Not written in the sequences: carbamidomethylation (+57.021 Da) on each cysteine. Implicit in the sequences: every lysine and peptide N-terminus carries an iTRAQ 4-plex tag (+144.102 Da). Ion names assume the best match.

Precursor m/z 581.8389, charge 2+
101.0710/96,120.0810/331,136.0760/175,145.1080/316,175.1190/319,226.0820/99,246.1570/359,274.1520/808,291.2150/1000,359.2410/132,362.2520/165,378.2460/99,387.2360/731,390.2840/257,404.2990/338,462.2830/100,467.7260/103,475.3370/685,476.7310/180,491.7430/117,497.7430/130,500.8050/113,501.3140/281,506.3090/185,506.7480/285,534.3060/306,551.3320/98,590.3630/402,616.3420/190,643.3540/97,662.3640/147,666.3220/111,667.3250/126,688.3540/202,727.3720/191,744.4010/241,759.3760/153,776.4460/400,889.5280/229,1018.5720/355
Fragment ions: 291.2150 [y1 +K], 404.2990 [y2 +L], 475.3370 [y3 +A], 590.3630 [y4 +D], 776.4460 [y5 +W], 889.5280 [y6 +I], 274.1520 [b1 +E], 387.2360 [b2 +I], 759.3760 [b5 +WDA], 246.1570 [a1], 359.2410 [a2], 145.1080 [tag ion]
Interpretation: EIWDALK (99%)
Modified residues: only the fixed ones | Formula: C49[13C]6H87N11[15N]2O14 | Theoretical neutral mass: 1161.6637 Da | Intensity explained: 52% | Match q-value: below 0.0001 | Order taken from the database: none

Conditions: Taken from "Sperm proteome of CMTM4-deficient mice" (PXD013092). The material is from Mus musculus. Digest: trypsin. Spectra from Q Exactive.